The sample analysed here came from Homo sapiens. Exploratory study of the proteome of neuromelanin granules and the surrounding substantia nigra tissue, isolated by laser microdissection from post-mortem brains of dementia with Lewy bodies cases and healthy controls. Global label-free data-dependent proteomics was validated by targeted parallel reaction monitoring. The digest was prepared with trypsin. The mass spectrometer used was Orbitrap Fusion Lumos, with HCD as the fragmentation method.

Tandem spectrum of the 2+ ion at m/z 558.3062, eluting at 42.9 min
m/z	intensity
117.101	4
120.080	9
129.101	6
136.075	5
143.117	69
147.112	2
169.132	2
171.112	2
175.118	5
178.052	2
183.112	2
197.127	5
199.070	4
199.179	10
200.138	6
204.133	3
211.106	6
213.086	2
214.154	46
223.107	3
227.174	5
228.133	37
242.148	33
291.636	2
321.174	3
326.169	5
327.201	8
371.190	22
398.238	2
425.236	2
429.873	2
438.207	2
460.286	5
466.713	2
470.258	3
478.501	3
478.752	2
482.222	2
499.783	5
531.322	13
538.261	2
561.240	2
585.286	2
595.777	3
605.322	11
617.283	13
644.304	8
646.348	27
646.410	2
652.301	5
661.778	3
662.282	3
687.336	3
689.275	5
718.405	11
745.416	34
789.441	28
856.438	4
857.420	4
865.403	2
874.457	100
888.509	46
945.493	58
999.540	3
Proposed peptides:
* (+57.02)-IAEVDASVVR - highly likely
PTMs: carbamidomethylation on the N-terminus | Precursor error: -0.3 ppm | Matched intensity: 57% | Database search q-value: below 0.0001 | From protein: Cytochrome b-c1 complex subunit 1, mitochondrial (UQCRC1, P31930) | Protein positions: 433-442 | Protein's organism: Homo sapiens | Measured neutral mass: 1114.598 Da | Order not shown by the fragments: S7-V9
Peaks accounted for: 143.117 -> a1, 171.112 -> b1, 175.118 -> y1, 214.154 -> a2, 242.148 -> b2, 371.190 -> b3, 460.286 -> y4, 470.258 -> b4, 531.322 -> y5, 585.286 -> b5, 646.348 -> y6, 745.416 -> y7, 874.457 -> y8, 945.493 -> y9